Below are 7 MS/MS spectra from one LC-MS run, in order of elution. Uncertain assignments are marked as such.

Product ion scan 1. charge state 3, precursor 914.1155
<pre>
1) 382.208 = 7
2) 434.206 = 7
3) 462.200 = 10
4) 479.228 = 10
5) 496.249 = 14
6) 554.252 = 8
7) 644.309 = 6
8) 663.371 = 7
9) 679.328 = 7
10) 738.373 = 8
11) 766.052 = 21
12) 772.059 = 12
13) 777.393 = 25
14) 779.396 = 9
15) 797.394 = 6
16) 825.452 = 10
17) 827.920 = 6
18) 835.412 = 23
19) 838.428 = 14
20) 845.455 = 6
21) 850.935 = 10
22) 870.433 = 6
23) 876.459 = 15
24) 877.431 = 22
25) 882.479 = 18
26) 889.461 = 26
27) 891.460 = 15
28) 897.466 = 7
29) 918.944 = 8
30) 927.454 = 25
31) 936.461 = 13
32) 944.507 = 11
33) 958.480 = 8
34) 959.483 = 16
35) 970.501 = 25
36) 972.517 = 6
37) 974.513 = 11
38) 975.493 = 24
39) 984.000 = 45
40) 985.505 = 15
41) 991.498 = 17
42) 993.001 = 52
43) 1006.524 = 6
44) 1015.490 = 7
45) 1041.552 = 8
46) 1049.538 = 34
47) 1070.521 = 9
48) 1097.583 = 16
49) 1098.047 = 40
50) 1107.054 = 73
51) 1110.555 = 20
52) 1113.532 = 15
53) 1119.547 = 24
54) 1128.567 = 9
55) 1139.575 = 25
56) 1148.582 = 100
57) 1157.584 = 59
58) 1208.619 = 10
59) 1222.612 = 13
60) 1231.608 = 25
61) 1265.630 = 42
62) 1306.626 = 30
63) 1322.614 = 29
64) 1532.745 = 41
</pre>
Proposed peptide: GPLNNW[+15.9949]ATHLSDPLHTTIIDTFSSS (confidence 25%); else GPLNNWATH[+15.9949]LSDPLHTTIIDTFSSS (confidence 10%)
The doubt is over which residue is modified.
Peak labels (first sequence):
<pre>
1) 382.208 = 7 b4
2) 434.206 = 7 ?
3) 462.200 = 10 ?
4) 479.228 = 10 b5-NH3
5) 496.249 = 14 b5
6) 554.252 = 8 ?
7) 644.309 = 6 ?
8) 663.371 = 7 ?
9) 679.328 = 7 ?
10) 738.373 = 8 ?
11) 766.052 = 21 ?
12) 772.059 = 12 ?
13) 777.393 = 25 ?
14) 779.396 = 9 ?
15) 797.394 = 6 ?
16) 825.452 = 10 ?
17) 827.920 = 6 ?
18) 835.412 = 23 b15++
19) 838.428 = 14 ?
20) 845.455 = 6 ?
21) 850.935 = 10 ?
22) 870.433 = 6 ?
23) 876.459 = 15 ?
24) 877.431 = 22 b16-NH3++
25) 882.479 = 18 ?
26) 889.461 = 26 ?
27) 891.460 = 15 ?
28) 897.466 = 7 ?
29) 918.944 = 8 ?
30) 927.454 = 25 b17-H2O++
31) 936.461 = 13 b17++
32) 944.507 = 11 ?
33) 958.480 = 8 ?
34) 959.483 = 16 ?
35) 970.501 = 25 ?
36) 972.517 = 6 ?
37) 974.513 = 11 ?
38) 975.493 = 24 ?
39) 984.000 = 45 b18-H2O++
40) 985.505 = 15 ?
41) 991.498 = 17 ?
42) 993.001 = 52 b18++
43) 1006.524 = 6 ?
44) 1015.490 = 7 ?
45) 1041.552 = 8 ?
46) 1049.538 = 34 b19++
47) 1070.521 = 9 ?
48) 1097.583 = 16 ?
49) 1098.047 = 40 b20-H2O++
50) 1107.054 = 73 b20++
51) 1110.555 = 20 ?
52) 1113.532 = 15 ?
53) 1119.547 = 24 ?
54) 1128.567 = 9 ?
55) 1139.575 = 25 ?
56) 1148.582 = 100 b21-H2O++
57) 1157.584 = 59 b21++
58) 1208.619 = 10 ?
59) 1222.612 = 13 b22-NH3++
60) 1231.608 = 25 ?
61) 1265.630 = 42 b23-H2O++
62) 1306.626 = 30 ?
63) 1322.614 = 29 b12
64) 1532.745 = 41 b14
</pre>

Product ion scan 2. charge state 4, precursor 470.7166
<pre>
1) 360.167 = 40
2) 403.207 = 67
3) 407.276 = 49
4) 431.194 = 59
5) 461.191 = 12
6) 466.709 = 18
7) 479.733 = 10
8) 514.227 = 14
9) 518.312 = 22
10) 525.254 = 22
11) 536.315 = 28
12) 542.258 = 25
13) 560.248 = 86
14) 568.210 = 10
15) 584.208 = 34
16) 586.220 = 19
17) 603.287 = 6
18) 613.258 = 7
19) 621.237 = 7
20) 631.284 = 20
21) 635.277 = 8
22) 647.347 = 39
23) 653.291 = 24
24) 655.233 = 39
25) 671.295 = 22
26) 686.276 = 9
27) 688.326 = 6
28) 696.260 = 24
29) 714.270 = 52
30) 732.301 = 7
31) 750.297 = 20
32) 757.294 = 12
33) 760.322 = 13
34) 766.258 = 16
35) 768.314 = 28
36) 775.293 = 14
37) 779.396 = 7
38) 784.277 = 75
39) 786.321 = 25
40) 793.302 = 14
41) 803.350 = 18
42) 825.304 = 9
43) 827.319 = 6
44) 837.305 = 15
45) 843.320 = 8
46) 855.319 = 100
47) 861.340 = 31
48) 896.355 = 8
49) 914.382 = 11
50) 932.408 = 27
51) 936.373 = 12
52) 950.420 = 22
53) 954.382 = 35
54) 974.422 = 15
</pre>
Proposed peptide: APDFEAEAVFDQEFIK + an aluminium ion in place of three protons (+23.958 Da) (site open) (confidence 40%)
Peak labels:
<pre>
1) 360.167 = 40 ?
2) 403.207 = 67 ?
3) 407.276 = 49 ?
4) 431.194 = 59 b4
5) 461.191 = 12 ?
6) 466.709 = 18 ?
7) 479.733 = 10 ?
8) 514.227 = 14 ?
9) 518.312 = 22 ?
10) 525.254 = 22 ?
11) 536.315 = 28 y4
12) 542.258 = 25 ?
13) 560.248 = 86 ?
14) 568.210 = 10 ?
15) 584.208 = 34 ?
16) 586.220 = 19 ?
17) 603.287 = 6 ?
18) 613.258 = 7 ?
19) 621.237 = 7 ?
20) 631.284 = 20 ?
21) 635.277 = 8 ?
22) 647.347 = 39 y5-NH3
23) 653.291 = 24 ?
24) 655.233 = 39 b6
25) 671.295 = 22 ?
26) 686.276 = 9 ?
27) 688.326 = 6 ?
28) 696.260 = 24 ?
29) 714.270 = 52 ?
30) 732.301 = 7 ?
31) 750.297 = 20 ?
32) 757.294 = 12 ?
33) 760.322 = 13 ?
34) 766.258 = 16 ?
35) 768.314 = 28 ?
36) 775.293 = 14 ?
37) 779.396 = 7 y6
38) 784.277 = 75 b7
39) 786.321 = 25 ?
40) 793.302 = 14 ?
41) 803.350 = 18 ?
42) 825.304 = 9 ?
43) 827.319 = 6 a8
44) 837.305 = 15 b8-H2O
45) 843.320 = 8 ?
46) 855.319 = 100 b8
47) 861.340 = 31 ?
48) 896.355 = 8 ?
49) 914.382 = 11 ?
50) 932.408 = 27 ?
51) 936.373 = 12 b9-H2O
52) 950.420 = 22 ?
53) 954.382 = 35 b9
54) 974.422 = 15 ?
</pre>

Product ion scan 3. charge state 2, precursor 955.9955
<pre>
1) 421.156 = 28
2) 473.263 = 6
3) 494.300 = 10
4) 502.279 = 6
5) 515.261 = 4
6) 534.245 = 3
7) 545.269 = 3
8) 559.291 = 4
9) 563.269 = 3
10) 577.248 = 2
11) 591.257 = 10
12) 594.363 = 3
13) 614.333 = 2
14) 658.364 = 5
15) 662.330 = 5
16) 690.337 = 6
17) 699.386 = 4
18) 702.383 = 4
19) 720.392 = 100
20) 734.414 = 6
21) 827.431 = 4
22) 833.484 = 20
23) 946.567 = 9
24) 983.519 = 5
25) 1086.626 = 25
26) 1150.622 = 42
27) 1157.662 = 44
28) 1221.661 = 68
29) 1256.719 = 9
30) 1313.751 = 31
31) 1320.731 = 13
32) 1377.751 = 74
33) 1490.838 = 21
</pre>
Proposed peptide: WAM[+31.9898]LGVAGM[+15.9949]LLPEVFTK (confidence 65%); else W[+31.9898]AMLGVAGM[+15.9949]LLPEVFTK (confidence 25%)
The doubt is over which residue is modified.
Peak labels (first sequence):
<pre>
1) 421.156 = 28 b3
2) 473.263 = 6 ?
3) 494.300 = 10 y4
4) 502.279 = 6 ?
5) 515.261 = 4 ?
6) 534.245 = 3 b4
7) 545.269 = 3 ?
8) 559.291 = 4 ?
9) 563.269 = 3 a5
10) 577.248 = 2 ?
11) 591.257 = 10 b5
12) 594.363 = 3 ?
13) 614.333 = 2 ?
14) 658.364 = 5 ?
15) 662.330 = 5 ?
16) 690.337 = 6 b6
17) 699.386 = 4 ?
18) 702.383 = 4 y6-H2O
19) 720.392 = 100 y6
20) 734.414 = 6 ?
21) 827.431 = 4 y15++
22) 833.484 = 20 y7
23) 946.567 = 9 y8
24) 983.519 = 5 ?
25) 1086.626 = 25 y10-CH4SO
26) 1150.622 = 42 y10
27) 1157.662 = 44 y11-CH4SO
28) 1221.661 = 68 y11
29) 1256.719 = 9 ?
30) 1313.751 = 31 y13-CH4SO
31) 1320.731 = 13 y12
32) 1377.751 = 74 y13
33) 1490.838 = 21 y14
</pre>

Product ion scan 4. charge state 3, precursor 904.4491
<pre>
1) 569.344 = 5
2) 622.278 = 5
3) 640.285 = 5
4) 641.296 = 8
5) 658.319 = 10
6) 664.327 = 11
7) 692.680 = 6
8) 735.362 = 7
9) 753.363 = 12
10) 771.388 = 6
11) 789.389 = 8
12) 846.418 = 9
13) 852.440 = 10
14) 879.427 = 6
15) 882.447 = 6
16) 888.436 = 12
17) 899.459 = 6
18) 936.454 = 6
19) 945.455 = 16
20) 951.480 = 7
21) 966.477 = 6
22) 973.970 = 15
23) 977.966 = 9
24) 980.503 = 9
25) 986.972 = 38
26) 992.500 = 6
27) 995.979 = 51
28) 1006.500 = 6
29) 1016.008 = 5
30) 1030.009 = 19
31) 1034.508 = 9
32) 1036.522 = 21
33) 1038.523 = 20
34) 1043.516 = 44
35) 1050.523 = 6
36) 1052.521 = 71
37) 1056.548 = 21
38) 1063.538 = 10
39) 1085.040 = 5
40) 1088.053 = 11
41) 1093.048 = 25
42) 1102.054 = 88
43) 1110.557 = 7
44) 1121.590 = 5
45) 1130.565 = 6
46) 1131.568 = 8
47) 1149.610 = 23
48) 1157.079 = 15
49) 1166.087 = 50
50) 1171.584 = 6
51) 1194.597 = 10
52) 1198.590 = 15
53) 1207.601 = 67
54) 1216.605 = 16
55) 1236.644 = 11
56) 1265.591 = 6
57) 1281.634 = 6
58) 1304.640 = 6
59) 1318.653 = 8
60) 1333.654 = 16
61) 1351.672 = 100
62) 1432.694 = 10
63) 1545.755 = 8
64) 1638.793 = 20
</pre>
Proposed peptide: GPFENLLQHLSDPW[+3.9949]HNTIVQTFN (confidence 85%)
Precursor mass error: +4.2 ppm
Bond coverage: 14 of 22
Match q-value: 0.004
Peak labels:
<pre>
1) 569.344 = 5 ?
2) 622.278 = 5 ?
3) 640.285 = 5 internal-PW[+3.9949]HNT
4) 641.296 = 8 b6-NH3
5) 658.319 = 10 b6
6) 664.327 = 11 ?
7) 692.680 = 6 ?
8) 735.362 = 7 ?
9) 753.363 = 12 ?
10) 771.388 = 6 ?
11) 789.389 = 8 ?
12) 846.418 = 9 ?
13) 852.440 = 10 ?
14) 879.427 = 6 b15-H2O++
15) 882.447 = 6 b8-NH3
16) 888.436 = 12 b15++
17) 899.459 = 6 b8
18) 936.454 = 6 b16-H2O++
19) 945.455 = 16 b16++
20) 951.480 = 7 ?
21) 966.477 = 6 ?
22) 973.970 = 15 ?
23) 977.966 = 9 ?
24) 980.503 = 9 ?
25) 986.972 = 38 b17-H2O++
26) 992.500 = 6 ?
27) 995.979 = 51 b17++
28) 1006.500 = 6 ?
29) 1016.008 = 5 ?
30) 1030.009 = 19 ?
31) 1034.508 = 9 ?
32) 1036.522 = 21 b9
33) 1038.523 = 20 ?
34) 1043.516 = 44 b18-H2O++
35) 1050.523 = 6 ?
36) 1052.521 = 71 b18++
37) 1056.548 = 21 ?
38) 1063.538 = 10 ?
39) 1085.040 = 5 ?
40) 1088.053 = 11 ?
41) 1093.048 = 25 b19-H2O++
42) 1102.054 = 88 b19++
43) 1110.557 = 7 ?
44) 1121.590 = 5 ?
45) 1130.565 = 6 ?
46) 1131.568 = 8 ?
47) 1149.610 = 23 b10
48) 1157.079 = 15 b20-H2O++
49) 1166.087 = 50 b20++
50) 1171.584 = 6 ?
51) 1194.597 = 10 ?
52) 1198.590 = 15 ?
53) 1207.601 = 67 b21-H2O++
54) 1216.605 = 16 b21++
55) 1236.644 = 11 b11
56) 1265.591 = 6 ?
57) 1281.634 = 6 b22-NH3++
58) 1304.640 = 6 ?
59) 1318.653 = 8 y22-H2O++
60) 1333.654 = 16 b12-H2O
61) 1351.672 = 100 b12
62) 1432.694 = 10 ?
63) 1545.755 = 8 ?
64) 1638.793 = 20 b14
</pre>

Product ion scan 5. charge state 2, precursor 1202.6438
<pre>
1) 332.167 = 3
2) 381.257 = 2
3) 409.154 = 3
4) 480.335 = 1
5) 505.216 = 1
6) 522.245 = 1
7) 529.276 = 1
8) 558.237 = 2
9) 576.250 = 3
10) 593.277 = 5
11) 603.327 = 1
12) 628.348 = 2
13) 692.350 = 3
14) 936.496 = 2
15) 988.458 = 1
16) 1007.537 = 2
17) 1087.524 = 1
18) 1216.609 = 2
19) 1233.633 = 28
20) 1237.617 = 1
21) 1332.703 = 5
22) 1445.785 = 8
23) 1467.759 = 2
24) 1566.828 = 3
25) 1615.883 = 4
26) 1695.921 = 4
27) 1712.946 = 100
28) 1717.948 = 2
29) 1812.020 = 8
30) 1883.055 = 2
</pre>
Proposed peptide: W[+3.9949]AM[+15.9949]LAVPGILVPEALGYGNWVK (confidence 85%)
Precursor mass error: +2.9 ppm
Bond coverage: 11 of 21
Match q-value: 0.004
Peak labels:
<pre>
1) 332.167 = 3 internal-AM[+15.9949]L
2) 381.257 = 2 ?
3) 409.154 = 3 b3
4) 480.335 = 1 ?
5) 505.216 = 1 ?
6) 522.245 = 1 b4
7) 529.276 = 1 y4-NH3
8) 558.237 = 2 ?
9) 576.250 = 3 ?
10) 593.277 = 5 b5
11) 603.327 = 1 y5
12) 628.348 = 2 b6-CH4SO
13) 692.350 = 3 b6
14) 936.496 = 2 y8
15) 988.458 = 1 ?
16) 1007.537 = 2 y9
17) 1087.524 = 1 ?
18) 1216.609 = 2 y11-NH3
19) 1233.633 = 28 y11
20) 1237.617 = 1 ?
21) 1332.703 = 5 y12
22) 1445.785 = 8 y13
23) 1467.759 = 2 ?
24) 1566.828 = 3 ?
25) 1615.883 = 4 y15
26) 1695.921 = 4 y16-NH3
27) 1712.946 = 100 y16
28) 1717.948 = 2 ?
29) 1812.020 = 8 y17
30) 1883.055 = 2 y18
</pre>

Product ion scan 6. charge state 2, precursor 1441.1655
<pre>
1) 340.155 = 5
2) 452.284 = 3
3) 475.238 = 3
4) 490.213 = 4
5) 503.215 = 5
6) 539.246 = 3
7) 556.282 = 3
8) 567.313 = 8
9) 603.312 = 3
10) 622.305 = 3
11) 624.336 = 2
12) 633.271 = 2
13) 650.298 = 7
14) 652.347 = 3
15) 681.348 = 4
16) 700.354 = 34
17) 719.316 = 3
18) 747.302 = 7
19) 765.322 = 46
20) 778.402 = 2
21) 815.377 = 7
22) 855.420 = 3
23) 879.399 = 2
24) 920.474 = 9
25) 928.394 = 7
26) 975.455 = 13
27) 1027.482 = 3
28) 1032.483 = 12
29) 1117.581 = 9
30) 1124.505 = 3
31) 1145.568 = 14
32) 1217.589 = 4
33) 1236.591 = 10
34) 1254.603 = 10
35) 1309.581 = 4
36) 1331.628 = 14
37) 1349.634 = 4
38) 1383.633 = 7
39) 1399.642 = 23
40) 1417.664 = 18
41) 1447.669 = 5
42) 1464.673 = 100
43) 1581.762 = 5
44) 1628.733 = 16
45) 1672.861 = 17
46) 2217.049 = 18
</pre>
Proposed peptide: INGLDGVGEGNDLYPGGQYFDPLGLADD (confidence 90%)
Precursor mass error: +2.6 ppm
Bond coverage: 7 of 27
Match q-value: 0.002
Specificity: one end was not made by the enzyme
Peak labels:
<pre>
1) 340.155 = 5 ?
2) 452.284 = 3 internal-PLGLA
3) 475.238 = 3 ?
4) 490.213 = 4 y5
5) 503.215 = 5 ?
6) 539.246 = 3 ?
7) 556.282 = 3 ?
8) 567.313 = 8 internal-PLGLAD
9) 603.312 = 3 ?
10) 622.305 = 3 ?
11) 624.336 = 2 ?
12) 633.271 = 2 ?
13) 650.298 = 7 internal-PGGQYF
14) 652.347 = 3 ?
15) 681.348 = 4 ?
16) 700.354 = 34 y7
17) 719.316 = 3 ?
18) 747.302 = 7 ?
19) 765.322 = 46 ?
20) 778.402 = 2 ?
21) 815.377 = 7 y8
22) 855.420 = 3 b9
23) 879.399 = 2 ?
24) 920.474 = 9 ?
25) 928.394 = 7 ?
26) 975.455 = 13 ?
27) 1027.482 = 3 ?
28) 1032.483 = 12 ?
29) 1117.581 = 9 ?
30) 1124.505 = 3 b12-NH3
31) 1145.568 = 14 ?
32) 1217.589 = 4 ?
33) 1236.591 = 10 b13-H2O
34) 1254.603 = 10 b13
35) 1309.581 = 4 ?
36) 1331.628 = 14 ?
37) 1349.634 = 4 ?
38) 1383.633 = 7 ?
39) 1399.642 = 23 b14-H2O
40) 1417.664 = 18 b14
41) 1447.669 = 5 ?
42) 1464.673 = 100 y14
43) 1581.762 = 5 ?
44) 1628.733 = 16 b17
45) 1672.861 = 17 ?
46) 2217.049 = 18 ?
</pre>

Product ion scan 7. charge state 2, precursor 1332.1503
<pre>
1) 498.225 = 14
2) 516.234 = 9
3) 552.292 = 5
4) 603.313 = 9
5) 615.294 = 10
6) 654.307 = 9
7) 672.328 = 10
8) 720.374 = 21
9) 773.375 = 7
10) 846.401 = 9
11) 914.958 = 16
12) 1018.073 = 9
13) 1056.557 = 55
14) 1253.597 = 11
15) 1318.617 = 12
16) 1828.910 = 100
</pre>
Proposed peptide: [+27.9949]-LTGTDVGYPGGLWFDPLGWGSGSPAK (confidence 30%)
Peak labels:
<pre>
1) 498.225 = 14 b5-H2O
2) 516.234 = 9 b5
3) 552.292 = 5 ?
4) 603.313 = 9 y7
5) 615.294 = 10 b6
6) 654.307 = 9 b7-H2O
7) 672.328 = 10 b7
8) 720.374 = 21 ?
9) 773.375 = 7 ?
10) 846.401 = 9 y9
11) 914.958 = 16 y18++
12) 1018.073 = 9 ?
13) 1056.557 = 55 y11
14) 1253.597 = 11 ?
15) 1318.617 = 12 y13
16) 1828.910 = 100 y18
</pre>

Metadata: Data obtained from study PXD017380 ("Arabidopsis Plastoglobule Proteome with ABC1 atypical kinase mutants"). The sample is from Arabidopsis thaliana. Sample details: strain: Col-0; time: 2.5 weeks growth; medium: soil, 16 hour photoperiod. Enzyme used for proteolysis: trypsin. Instrument for these spectra: Q Exactive.